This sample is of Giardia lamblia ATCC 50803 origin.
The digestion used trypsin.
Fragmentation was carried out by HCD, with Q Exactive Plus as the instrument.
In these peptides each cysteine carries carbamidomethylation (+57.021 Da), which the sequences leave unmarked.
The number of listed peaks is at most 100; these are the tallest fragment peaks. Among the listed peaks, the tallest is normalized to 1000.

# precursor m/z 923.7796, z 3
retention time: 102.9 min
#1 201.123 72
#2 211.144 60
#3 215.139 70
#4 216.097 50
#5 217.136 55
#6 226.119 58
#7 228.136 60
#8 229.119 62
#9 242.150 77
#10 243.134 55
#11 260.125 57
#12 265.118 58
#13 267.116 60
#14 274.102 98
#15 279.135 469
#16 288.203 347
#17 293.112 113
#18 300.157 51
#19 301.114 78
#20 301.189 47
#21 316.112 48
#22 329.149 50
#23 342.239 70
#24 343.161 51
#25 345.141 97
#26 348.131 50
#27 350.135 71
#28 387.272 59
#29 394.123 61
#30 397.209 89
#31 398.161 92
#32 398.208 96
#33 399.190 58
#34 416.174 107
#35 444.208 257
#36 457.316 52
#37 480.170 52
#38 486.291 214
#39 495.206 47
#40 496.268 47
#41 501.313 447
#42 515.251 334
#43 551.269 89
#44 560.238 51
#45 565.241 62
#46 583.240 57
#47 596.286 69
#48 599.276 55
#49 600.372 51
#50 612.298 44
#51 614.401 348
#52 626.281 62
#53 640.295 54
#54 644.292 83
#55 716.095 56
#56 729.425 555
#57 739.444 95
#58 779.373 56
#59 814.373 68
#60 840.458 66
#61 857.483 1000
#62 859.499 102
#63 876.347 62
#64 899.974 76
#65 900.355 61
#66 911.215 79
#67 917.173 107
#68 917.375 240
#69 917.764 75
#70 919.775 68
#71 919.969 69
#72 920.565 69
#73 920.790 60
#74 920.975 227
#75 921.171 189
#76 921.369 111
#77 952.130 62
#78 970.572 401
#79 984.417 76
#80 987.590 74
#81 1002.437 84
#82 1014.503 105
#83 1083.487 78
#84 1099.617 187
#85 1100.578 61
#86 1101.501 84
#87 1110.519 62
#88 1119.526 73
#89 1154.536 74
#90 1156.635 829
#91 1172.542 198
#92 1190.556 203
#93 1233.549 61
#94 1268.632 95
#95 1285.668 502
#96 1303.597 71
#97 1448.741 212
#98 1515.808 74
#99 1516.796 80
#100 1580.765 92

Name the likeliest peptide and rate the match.
1. TGDAVEASTTSVAMYEGEIQDINVLR: 99%

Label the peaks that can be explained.
201.12 [internal VE-CO], 215.14 [internal EI-CO], 228.14 [internal IN], 229.12 [internal VE], 242.15 [internal IQ], 243.13 [internal EI], 260.13 [internal AST], 265.12 [internal YE-CO], 274.10 [b3+], 288.20 [y2+], 293.11 [internal YE], 300.16 [internal AVE], 316.11 [internal EGE], 343.16 [internal DIN], 345.14 [b4+], 350.14 [internal YEG], 387.27 [y3+], 444.21 [b5+], 501.31 [y4+], 614.40 [y5+], 626.28 [b7-H2O+], 644.29 [b7+], 729.43 [y6+], 840.46 [y7-NH3+], 857.48 [y7+], 917.76 [prec-H2O+++], 970.57 [y8+], 1002.44 [b11-H2O+], 1099.62 [y9+], 1101.50 [b12-H2O+], 1119.53 [b12+], 1156.64 [y10+], 1172.54 [b13-H2O+], 1190.56 [b13+], 1268.63 [y11-NH3+], 1285.67 [y11+], 1303.60 [b14-H2O+], 1448.74 [y12+]